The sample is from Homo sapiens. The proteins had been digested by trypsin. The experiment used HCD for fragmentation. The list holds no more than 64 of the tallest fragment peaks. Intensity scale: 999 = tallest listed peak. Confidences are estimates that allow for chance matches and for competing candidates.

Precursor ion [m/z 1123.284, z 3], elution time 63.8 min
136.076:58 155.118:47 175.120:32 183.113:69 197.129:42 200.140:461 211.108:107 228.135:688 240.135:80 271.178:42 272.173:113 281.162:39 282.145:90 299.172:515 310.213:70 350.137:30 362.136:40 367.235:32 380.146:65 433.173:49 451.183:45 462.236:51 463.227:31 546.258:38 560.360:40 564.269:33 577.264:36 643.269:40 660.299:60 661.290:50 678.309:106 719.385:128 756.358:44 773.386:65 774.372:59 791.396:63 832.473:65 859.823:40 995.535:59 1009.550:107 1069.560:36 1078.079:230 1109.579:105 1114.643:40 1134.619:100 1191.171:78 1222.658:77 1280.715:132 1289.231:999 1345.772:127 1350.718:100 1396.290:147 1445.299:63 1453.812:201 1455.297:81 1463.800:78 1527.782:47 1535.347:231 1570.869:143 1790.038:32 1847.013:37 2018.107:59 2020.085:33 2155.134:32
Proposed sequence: NLAYDTLPVLIHGNGPTKLQLNYLGNYIPR
Conf.: 99%
Elemental formula: C155H243N41O43; Matched intensity: 88%; Backbone bonds with an ion: 19 of 29; Protein match: Procollagen-lysine,2-oxoglutarate 5-dioxygenase 1 (PLOD1, Q02809); Protein positions: 230-259; Residues whose order the peaks leave open: N1-L2, P8-V9, H12-N14, G15-K18, G25-I28
Fragment annotation: 175.120 y1; 272.173 y2; 719.385 y6; 832.473 y7; 995.535 y8; 1109.579 y9; 1222.658 y10; 1463.800 y12; 1847.013 y16; 2155.134 y19; 1078.079 y19^2; 1134.619 y20^2; 1191.171 y21^2; 1289.231 y23^2; 1345.772 y24^2; 1396.290 y25^2; 1453.812 y26^2; 1535.347 y27^2; 1570.869 y28^2; 228.135 b2; 299.172 b3; 462.236 b4; 577.264 b5; 678.309 b6; 791.396 b7; 2018.107 b19; 1009.550 b19^2; 1069.560 y19-NH3^2; 1280.715 y23-NH3^2; 1445.299 y26-NH3^2; 211.108 b2-NH3; 281.162 b3-H2O; 282.145 b3-NH3; 660.299 b6-H2O; 661.290 b6-NH3; 773.386 b7-H2O; 774.372 b7-NH3; 200.140 a2; 271.178 a3; 197.129 int PV; 310.213 int LPV; 350.137 int AYD; 362.136 int YDT-H2O; 380.146 int YDT; 451.183 int AYDT; 560.360 int PVLIH; 136.076 immonium Y